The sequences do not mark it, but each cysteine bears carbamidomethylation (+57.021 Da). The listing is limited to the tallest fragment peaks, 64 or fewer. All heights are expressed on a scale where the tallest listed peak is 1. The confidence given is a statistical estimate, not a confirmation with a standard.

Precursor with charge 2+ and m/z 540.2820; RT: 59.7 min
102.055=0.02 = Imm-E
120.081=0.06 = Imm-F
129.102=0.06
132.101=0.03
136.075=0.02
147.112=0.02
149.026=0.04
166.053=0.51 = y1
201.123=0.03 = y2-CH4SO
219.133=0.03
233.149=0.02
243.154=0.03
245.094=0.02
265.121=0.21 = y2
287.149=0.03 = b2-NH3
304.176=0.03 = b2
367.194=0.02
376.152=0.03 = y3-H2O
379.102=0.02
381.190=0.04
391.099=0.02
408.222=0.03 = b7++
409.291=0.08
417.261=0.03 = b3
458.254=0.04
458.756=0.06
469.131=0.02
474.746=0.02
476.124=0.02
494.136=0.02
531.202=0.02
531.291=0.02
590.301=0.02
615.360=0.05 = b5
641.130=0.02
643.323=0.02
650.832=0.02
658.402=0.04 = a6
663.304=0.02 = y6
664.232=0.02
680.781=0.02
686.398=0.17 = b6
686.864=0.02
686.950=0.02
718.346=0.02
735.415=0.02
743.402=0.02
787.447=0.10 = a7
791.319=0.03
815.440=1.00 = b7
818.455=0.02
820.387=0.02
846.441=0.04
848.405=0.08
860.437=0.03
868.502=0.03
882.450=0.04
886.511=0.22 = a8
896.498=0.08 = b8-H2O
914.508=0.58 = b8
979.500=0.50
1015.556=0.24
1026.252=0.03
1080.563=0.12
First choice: FRLPTAEVM(ox)
How sure: 99%
Molecular formula: C48H78N12O14S
Theoretical neutral mass: 1078.5481 Da
Error: +1.2 ppm
Cleavages seen: 6 of 8
Species: Homo sapiens
Measured neutral mass: 1078.549 Da

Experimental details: The sample was obtained from Homo sapiens. Digestion protocol: none (no protease). Note that the instrument was Orbitrap Fusion Lumos.